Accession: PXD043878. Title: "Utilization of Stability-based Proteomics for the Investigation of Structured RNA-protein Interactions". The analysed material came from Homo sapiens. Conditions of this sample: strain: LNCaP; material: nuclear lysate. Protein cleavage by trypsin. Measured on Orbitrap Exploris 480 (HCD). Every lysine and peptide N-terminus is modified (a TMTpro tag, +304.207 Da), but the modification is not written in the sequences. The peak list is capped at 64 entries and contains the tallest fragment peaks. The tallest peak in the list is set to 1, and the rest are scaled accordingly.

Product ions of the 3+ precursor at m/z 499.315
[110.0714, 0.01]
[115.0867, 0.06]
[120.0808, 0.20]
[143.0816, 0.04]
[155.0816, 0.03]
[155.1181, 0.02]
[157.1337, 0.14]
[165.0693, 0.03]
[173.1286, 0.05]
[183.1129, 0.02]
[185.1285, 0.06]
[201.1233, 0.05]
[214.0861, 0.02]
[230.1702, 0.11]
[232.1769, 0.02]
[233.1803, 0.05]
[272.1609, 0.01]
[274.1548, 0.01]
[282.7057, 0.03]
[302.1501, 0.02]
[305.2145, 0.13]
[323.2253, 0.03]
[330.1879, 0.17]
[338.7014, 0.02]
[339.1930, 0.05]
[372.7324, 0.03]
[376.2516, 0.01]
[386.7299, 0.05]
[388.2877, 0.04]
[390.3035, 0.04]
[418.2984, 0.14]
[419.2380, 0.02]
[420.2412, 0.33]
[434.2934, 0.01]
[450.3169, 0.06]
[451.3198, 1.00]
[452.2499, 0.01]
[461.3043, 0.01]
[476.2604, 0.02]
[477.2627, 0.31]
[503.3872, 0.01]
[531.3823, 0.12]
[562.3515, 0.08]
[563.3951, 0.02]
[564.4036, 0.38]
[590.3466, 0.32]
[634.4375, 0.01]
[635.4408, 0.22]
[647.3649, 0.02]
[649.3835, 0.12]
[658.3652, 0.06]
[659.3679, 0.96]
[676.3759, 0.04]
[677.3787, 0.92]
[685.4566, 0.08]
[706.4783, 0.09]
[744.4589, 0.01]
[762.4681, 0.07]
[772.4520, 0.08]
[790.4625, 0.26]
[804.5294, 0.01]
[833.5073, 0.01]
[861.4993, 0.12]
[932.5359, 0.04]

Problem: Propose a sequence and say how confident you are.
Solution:
- N[Deamidated]GLSLAALK | firm, 99%

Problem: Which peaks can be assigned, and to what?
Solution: 115.0867: AA-CO internal; 143.0816: AA internal; 157.1337: LA-CO internal; 173.1286: LS-CO internal; 183.1129: LS-H2O internal; 185.1285: LA internal; 201.1233: LS internal; 272.1609: SLA internal; 282.7057: y2(2+); 305.2145: cleaved tag; 420.2412: b1; 434.2934: y1-NH3; 451.3198: y1; 477.2627: b2; 562.3515: a3; 564.4036: y2; 590.3466: b3; 635.4408: y3; 649.3835: a4; 659.3679: b4-H2O; 677.3787: b4; 706.4783: y4; 762.4681: a5; 772.4520: b5-H2O; 790.4625: b5; 833.5073: a6; 861.4993: b6; 932.5359: b7

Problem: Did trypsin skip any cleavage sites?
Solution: Missed cleavages: none.

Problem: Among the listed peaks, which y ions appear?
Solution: y1, y2, y3 and y4.